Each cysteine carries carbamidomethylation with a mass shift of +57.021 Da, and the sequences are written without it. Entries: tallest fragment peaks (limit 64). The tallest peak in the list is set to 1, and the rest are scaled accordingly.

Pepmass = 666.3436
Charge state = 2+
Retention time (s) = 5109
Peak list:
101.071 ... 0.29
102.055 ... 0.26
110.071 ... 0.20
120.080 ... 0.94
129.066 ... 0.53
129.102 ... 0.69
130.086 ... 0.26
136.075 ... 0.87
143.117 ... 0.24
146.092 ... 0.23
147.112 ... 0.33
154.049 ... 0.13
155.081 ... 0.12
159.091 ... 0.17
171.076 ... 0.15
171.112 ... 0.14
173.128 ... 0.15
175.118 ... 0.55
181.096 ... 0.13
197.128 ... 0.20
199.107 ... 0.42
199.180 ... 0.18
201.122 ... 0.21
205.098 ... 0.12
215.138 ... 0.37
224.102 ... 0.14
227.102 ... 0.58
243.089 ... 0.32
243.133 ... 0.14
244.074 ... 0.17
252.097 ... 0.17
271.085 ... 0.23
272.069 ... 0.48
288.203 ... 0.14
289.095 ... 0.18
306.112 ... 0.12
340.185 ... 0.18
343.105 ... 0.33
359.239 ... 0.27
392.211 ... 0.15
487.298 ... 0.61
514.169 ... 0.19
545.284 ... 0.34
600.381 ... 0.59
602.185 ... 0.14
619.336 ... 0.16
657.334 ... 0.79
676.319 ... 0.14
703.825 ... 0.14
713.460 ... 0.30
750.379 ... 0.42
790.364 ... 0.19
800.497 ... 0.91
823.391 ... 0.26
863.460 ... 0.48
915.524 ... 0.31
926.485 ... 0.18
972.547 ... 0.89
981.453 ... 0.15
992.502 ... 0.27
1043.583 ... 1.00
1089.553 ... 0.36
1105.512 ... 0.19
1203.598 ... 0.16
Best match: QCAGDSLIQALR
Probability: 0.99
PTMs: only the fixed ones
Formula: C54H94N18O19S
Calculated monoisotopic mass: 1330.6663 Da
Intensity explained: 44%
Bond coverage: 10 of 11
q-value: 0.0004
Observed mass: 1330.673 Da
Stretches of unproven order: Q1-C2
Annotation:
101.07,a1
129.07,internal-AG
173.13,internal-SL-CO
175.12,y1
201.12,internal-SL
271.09,b2-H2O
272.07,b2-NH3
288.20,y2
289.10,b2
343.11,b3-NH3
359.24,y3
487.30,y4
514.17,b5-H2O
600.38,y5
602.19,b6-NH3
657.33,prec-H2O++
713.46,y6
800.50,y7
915.52,y8
972.55,y9
1043.58,y10

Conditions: In terms of species, the sample is from Mytilus edulis. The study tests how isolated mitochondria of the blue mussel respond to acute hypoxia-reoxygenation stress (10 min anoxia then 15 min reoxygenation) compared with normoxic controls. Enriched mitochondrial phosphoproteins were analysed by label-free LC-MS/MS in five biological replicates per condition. Enzyme: trypsin. Acquired on Q Exactive.